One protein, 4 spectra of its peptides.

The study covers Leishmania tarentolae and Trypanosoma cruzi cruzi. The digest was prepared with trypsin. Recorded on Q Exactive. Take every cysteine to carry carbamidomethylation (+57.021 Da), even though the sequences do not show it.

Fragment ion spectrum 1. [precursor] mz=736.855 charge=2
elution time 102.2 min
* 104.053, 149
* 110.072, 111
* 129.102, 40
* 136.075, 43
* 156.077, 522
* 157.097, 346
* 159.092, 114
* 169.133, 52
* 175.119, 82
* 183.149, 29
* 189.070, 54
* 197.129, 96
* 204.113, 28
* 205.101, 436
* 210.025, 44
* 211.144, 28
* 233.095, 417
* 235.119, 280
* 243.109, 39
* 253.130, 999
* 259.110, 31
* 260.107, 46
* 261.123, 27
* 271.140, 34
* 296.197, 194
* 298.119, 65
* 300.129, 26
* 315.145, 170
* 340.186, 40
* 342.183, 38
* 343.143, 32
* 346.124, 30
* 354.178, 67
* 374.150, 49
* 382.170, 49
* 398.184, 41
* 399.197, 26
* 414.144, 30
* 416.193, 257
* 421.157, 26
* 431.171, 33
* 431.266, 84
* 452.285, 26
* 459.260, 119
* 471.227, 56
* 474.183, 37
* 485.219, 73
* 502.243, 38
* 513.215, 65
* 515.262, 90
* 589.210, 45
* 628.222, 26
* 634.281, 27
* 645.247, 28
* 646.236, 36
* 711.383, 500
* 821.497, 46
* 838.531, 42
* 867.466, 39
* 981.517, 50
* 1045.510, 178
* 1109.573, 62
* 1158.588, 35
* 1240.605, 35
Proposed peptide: TMMGANGVPVVYPH
Confidence: confident, 99%
Marked peaks: 253.13 [y2+], 156.08 [y1+], 711.38 [y6+], 205.10 [a2+], 233.10 [b2+], 157.10 [GV internal], 235.12 [y2-H2O+], 416.19 [y3+], 296.20 [VPV internal], 104.05 [immonium M], 459.26 [PVVY internal], 110.07 [immonium H], 197.13 [VP internal], 515.26 [y4+], 1109.57 [y11+], 189.07 [MG internal], 169.13 [VP-CO internal], 981.52 [y9+], 374.15 [MGAN internal], 260.11 [MGA internal], 589.21 [b6-NH3+], 136.08 [immonium Y], 398.18 [y3-H2O+], 129.10 [GV-CO internal], 243.11 [GAN internal], 867.47 [y8+], 474.18 [b5-H2O+], 646.24 [b7-NH3+], 1240.61 [y12+], 271.14 [NGV internal], 346.12 [b3-H2O+], 645.25 [b7-H2O+], 261.12 [YP internal], 421.16 [b4+], 300.13 [GANG internal]

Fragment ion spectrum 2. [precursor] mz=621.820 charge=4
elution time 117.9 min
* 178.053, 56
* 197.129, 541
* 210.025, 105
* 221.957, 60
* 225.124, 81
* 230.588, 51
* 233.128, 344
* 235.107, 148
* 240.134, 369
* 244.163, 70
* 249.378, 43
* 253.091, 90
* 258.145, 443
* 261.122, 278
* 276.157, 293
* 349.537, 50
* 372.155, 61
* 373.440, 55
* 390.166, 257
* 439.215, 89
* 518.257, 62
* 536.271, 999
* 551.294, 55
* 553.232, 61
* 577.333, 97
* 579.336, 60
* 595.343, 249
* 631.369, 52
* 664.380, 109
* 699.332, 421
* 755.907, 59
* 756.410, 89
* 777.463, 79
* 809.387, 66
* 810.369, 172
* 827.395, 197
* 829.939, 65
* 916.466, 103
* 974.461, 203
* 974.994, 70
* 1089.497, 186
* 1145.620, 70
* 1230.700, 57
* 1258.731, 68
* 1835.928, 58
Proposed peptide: (-17.03)-QIEKLPRPEALHDFQYPYEK
Confidence: confident, 99%
Marked peaks: 536.27 [y4+], 197.13 [a2+], 258.15 [y2-H2O+], 699.33 [y5+], 233.13 [YP-CO internal], 276.16 [y2+], 261.12 [YP internal], 390.17 [PYE internal], 595.34 [b5+], 974.46 [y7+], 827.40 [y6+], 1089.50 [y8+], 810.37 [y6-NH3+], 664.38 [PRPEAL internal], 577.33 [b5-H2O+], 253.09 [HD internal], 756.41 [b13++ isotope], 439.22 [y3+], 225.12 [b2+], 1145.62 [b10+], 974.99 [b16++], 1258.73 [b11+], 809.39 [y6-H2O+], 518.26 [y4-H2O+], 372.16 [PYE-H2O internal], 553.23 [YPYE internal], 755.91 [b13++], 551.29 [PRPEA internal]

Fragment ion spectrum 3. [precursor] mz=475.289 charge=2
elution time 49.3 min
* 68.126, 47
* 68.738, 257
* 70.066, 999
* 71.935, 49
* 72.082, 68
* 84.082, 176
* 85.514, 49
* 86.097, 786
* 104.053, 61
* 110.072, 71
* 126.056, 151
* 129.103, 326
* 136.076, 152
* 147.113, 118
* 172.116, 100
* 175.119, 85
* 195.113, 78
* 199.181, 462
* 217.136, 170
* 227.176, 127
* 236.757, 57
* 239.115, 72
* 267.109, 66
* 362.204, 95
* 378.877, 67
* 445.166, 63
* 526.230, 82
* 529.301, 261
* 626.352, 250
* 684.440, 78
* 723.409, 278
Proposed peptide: ILPPPPSTK
Confidence: confident, 98%
Marked peaks: 70.07 [immonium P], 86.10 [immonium L/I], 199.18 [a2+], 129.10 [y1-H2O+], 723.41 [y7+], 529.30 [y5+], 626.35 [y6+], 84.08 [immonium K-NH3], 227.18 [b2+], 147.11 [y1+], 362.20 [y7++], 195.11 [PP internal]

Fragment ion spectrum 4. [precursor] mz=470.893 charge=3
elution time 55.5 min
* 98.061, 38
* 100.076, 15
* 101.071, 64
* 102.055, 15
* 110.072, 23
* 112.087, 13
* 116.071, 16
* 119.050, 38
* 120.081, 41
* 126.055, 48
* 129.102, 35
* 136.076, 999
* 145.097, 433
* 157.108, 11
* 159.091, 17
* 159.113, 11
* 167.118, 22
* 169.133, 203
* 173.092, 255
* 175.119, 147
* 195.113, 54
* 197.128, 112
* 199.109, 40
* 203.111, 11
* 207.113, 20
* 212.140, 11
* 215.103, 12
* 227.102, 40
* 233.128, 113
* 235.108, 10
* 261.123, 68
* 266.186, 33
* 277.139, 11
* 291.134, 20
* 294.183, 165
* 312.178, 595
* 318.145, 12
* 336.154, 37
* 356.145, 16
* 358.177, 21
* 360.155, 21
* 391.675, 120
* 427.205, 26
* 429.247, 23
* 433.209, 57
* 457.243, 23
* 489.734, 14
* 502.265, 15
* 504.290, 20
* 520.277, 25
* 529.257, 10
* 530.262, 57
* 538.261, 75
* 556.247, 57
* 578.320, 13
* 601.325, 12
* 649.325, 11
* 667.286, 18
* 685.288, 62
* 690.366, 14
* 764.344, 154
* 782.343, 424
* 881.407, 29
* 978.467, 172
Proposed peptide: TAYPPVPEEDHR
Confidence: confident, 99%
Marked peaks: 136.08 [immonium Y], 312.18 [y2+], 145.10 [a2+], 782.34 [y6+], 173.09 [b2+], 169.13 [PV-CO internal], 978.47 [y8+], 294.18 [PPV internal], 175.12 [y1+], 391.68 [y6++], 233.13 [YP-CO internal], 197.13 [PV internal], 538.26 [y9++], 261.12 [YP internal], 685.29 [y5+], 556.25 [y4+], 530.26 [b5+], 433.21 [b4+], 195.11 [PP internal], 227.10 [PE internal], 199.11 [PE-CO internal], 336.15 [b3+], 881.41 [y7+], 427.21 [y3+], 520.28 [PPVPE internal], 457.24 [YPPV internal], 110.07 [immonium H], 167.12 [PP-CO internal], 358.18 [YPP internal], 207.11 [AY-CO internal], 667.29 [y5-H2O+], 356.15 [PEE internal], 502.27 [a5+], 102.06 [immonium E], 489.73 [y8++], 112.09 [immonium R-NH3], 318.15 [b3-H2O+], 157.11 [y1-H2O+], 529.26 [y9-H2O++], 235.11 [AY internal]

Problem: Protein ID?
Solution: Phosphatidylethanolamine-binding protein (LtaPh_3218800, A0A640KQW7, Leishmania tarentolae).

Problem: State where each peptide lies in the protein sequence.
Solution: QIEKLPRPEALHDFQYPYEK (105-124), TAYPPVPEEDHR (167-178), ILPPPPSTK (241-249), TMMGANGVPVVYPH (552-565).

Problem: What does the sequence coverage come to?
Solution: A total of 55 of 565 residues (10%).